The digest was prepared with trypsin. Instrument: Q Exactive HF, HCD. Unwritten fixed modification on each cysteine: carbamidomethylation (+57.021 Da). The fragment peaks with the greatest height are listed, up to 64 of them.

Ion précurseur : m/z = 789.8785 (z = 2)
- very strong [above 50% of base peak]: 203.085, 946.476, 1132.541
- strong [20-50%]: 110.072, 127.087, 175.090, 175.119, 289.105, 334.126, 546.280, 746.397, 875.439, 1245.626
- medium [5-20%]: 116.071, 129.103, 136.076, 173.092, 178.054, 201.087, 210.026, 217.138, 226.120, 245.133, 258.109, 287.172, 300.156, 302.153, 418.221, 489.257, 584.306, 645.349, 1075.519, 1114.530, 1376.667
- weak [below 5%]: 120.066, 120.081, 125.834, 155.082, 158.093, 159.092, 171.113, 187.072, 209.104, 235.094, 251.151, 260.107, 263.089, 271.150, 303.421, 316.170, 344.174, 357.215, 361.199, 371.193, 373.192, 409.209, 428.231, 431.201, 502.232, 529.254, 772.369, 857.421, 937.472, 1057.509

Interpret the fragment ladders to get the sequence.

The neutral mass calculated from the precursor m/z 789.8785 and charge 2+ is 1577.742 Da.

Stepping through the y ions from the C-terminus, beginning from water plus a proton (19.018):
y1 175.119: +156.101 = R
y2 361.199: +186.080 = W
y3 418.221: +57.022 = G
y4 489.257: +71.036 = A
y5 546.280: +57.023 = G
y6 645.349: +99.069 = V
y7 746.397: +101.048 = T
y8 875.439: +129.042 = E
y9 946.476: +71.037 = A
y10 1075.519: +129.043 = E
y11 1132.541: +57.022 = G
y12 1245.626: +113.085 = L/I
y13 1376.667: +131.041 = M
Step from the final y ion to the whole peptide (MH+): 202.08 = a gap (could be A + M, or T + T, in either order)

b-ion series, N-terminus onward, starting at 1.007 (a proton):
b2 203.085: +202.078 = a gap (could be A + M, or D + S, or T + T, in either order)
b3 334.126: +131.041 = M

From these steps alone: [gap 202.078]MLGEAETVGAGWR. L is written for L/I.

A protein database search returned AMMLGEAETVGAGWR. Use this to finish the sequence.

AM accounts for the 202.078 gap (calc. 202.078).
Peptide mass: 1577.733 Da (calculated).

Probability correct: 0.99
Fragment annotation: 1132.541 y11 | 203.085 b2 | 946.476 y9 | 546.280 y5 | 175.090 a2 | 334.126 b3 | 746.397 y7 | 1245.626 y12 | 875.439 y8 | 175.119 y1 | 217.138 ML-CO internal | 1075.519 y10 | 645.349 y6 | 1376.667 y13 | 418.221 y3 | 245.133 ML internal | 258.109 GEA internal | 1114.530 y11-H2O | 489.257 y4 | 201.087 EA internal | 302.153 MLG internal | 173.092 EA-CO internal | 300.156 LGE internal | 529.254 y5-NH3 | 171.113 LG internal | 187.072 GE internal | 263.089 MM internal | 1057.509 y10-H2O | 371.193 LGEA internal | 857.421 y8-H2O | 361.199 y2 | 158.093 y1-NH3 | 344.174 y2-NH3 | 159.092 immonium W | 235.094 MM-CO internal